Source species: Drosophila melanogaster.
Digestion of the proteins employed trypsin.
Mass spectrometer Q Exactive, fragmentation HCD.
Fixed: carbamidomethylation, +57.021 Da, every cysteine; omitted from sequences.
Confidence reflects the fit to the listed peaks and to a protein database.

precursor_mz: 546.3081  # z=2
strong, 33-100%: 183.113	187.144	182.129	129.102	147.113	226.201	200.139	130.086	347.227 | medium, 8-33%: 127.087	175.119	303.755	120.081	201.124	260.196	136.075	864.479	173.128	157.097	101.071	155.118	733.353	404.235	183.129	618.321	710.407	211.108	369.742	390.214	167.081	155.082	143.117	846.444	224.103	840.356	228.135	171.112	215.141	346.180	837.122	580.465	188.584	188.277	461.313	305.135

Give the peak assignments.
ion	m/z
y1 +K	147.113
y2 +I	260.196
y3 +S	347.227
y6 +SYL	710.407
y7^2+ +P	404.235
y8 +G	864.479
b2 +QV	228.135
y1-18	129.102
y1-17	130.086
b2-17	211.108
a1	101.071
a2	200.139
Y immonium	136.075

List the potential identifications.
QVGPSYLSIK
Posterior probability: 0.99

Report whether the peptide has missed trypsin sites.
Missed sites: 0.

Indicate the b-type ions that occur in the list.
b2.

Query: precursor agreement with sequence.
The deviation from the calculated m/z of 546.3084 is -0.6 ppm.

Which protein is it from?
CG7409 (Dmel\CG7409, Q9VSA9), residues 144 to 153.